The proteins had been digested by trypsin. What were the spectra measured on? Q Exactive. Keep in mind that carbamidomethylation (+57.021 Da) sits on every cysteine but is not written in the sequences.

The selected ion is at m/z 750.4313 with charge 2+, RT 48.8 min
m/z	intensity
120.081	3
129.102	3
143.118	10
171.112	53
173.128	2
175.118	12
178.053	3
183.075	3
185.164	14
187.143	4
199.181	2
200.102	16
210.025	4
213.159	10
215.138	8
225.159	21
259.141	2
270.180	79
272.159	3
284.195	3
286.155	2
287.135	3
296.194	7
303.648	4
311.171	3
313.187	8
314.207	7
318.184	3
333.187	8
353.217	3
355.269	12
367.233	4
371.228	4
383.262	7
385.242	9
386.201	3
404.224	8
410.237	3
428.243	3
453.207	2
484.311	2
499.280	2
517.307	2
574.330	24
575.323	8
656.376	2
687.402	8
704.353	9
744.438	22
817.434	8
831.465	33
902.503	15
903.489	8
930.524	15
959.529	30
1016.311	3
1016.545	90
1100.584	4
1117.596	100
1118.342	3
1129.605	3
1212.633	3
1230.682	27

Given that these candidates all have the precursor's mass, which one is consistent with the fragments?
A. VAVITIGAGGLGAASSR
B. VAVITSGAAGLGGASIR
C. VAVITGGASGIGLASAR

(C)
Ion matches (b and y): 8 for A, 8 for B and 16 for C.

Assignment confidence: 99%
Assigned peaks: [(1117.596, "y13+"), (1016.545, "y12+"), (270.180, "b3+"), (171.112, "b2+"), (831.465, "y9+"), (959.529, "y11+"), (1230.682, "y14+"), (574.330, "y6+"), (744.438, "y8+"), (902.503, "y10+"), (185.164, "int. VI-CO"), (355.269, "a4+"), (175.118, "y1+"), (143.118, "a2+"), (213.159, "int. VI"), (385.242, "int. AVIT"), (404.224, "y4+"), (215.138, "int. IT"), (333.187, "y3+"), (383.262, "b4+"), (314.207, "int. VIT"), (296.194, "int. VIT-H2O"), (187.143, "int. IT-CO"), (371.228, "int. VITG"), (272.159, "int. ITG"), (284.195, "int. AVI"), (287.135, "int. TGGA"), (484.311, "b5+"), (517.307, "y5+"), (656.376, "y15-H2O++")]